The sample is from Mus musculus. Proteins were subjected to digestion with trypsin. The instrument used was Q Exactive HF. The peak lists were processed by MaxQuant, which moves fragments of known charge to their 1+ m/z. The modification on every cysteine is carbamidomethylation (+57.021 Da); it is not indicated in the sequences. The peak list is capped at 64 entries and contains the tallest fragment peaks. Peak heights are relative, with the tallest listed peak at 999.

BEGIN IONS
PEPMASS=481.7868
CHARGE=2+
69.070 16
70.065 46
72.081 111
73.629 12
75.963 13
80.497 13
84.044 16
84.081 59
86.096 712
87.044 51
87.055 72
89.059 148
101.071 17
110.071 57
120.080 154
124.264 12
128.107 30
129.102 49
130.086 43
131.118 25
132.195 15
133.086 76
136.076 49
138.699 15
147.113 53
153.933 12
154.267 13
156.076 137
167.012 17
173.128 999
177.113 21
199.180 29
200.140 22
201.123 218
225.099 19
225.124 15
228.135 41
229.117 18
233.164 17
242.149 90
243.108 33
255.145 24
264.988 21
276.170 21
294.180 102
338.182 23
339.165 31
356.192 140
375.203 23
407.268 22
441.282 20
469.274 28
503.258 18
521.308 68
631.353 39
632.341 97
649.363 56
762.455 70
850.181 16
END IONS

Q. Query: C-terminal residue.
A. Residue: lysine (K).

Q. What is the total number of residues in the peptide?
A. Length: 8 residues.

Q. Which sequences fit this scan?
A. SLIQNLFK, 0.99

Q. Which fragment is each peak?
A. {"y1": 147.11, "y2": 294.18, "y3": 407.27, "y4": 521.31, "y5": 649.36, "y6": 762.46, "b2": 201.12, "y1-H2O": 129.10, "y1-NH3": 130.09, "y2-H2O": 276.17, "y5-NH3": 632.34, "a2": 173.13, "NL-CO internal": 200.14, "NL internal": 228.14, "IQ internal": 242.15, "QN internal": 243.11, "IQN internal": 356.19, "NLF internal": 375.20, "LIQN internal": 469.27, "QNLF internal": 503.26, "imm Q-NH3": 84.04, "imm K-NH3": 84.08, "imm L/I": 86.10, "imm N": 87.06, "imm Q": 101.07, "imm F": 120.08}

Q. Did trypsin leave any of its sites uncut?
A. No missed sites.

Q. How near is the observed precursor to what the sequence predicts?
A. The error is -0.6 ppm, given a calculated m/z of 481.7871.

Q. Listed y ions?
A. y1, y2, y3, y4, y5 and y6.